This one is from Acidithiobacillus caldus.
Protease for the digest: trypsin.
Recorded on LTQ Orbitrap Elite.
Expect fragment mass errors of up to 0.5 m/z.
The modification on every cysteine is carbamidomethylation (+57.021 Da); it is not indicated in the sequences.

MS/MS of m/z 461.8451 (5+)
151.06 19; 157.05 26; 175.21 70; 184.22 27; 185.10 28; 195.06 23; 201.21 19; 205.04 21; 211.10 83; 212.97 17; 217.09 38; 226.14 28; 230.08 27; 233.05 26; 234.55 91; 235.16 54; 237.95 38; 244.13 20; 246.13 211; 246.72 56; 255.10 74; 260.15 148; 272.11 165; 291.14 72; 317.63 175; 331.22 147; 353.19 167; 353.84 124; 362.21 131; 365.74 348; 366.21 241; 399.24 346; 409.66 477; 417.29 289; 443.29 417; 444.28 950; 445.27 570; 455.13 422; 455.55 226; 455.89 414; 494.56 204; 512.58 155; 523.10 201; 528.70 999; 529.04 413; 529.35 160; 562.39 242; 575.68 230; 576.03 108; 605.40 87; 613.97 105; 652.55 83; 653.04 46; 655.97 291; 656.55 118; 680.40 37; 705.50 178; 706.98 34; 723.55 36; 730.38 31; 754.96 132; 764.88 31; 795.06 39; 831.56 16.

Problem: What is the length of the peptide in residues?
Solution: The peptide has 20 residues.

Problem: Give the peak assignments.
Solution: 211.10 b2-NH3, 260.15 y2, 291.14 y5++, 317.63 b6++, 331.22 y3, 399.24 b7++, 417.29 y7++, 605.40 y10++, 655.97 y11++, 705.50 y12++, 754.96 y13++

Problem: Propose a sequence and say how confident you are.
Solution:
* ARPGHDYVVTGYRDHIHAIK (confidence 0.99)

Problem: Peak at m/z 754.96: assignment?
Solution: mz=754.96; ion=y13++; description=the last 13 residues (VVTGYRDHIHAIK), charge 2+

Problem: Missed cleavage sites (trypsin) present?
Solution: Missed after R13; count 1.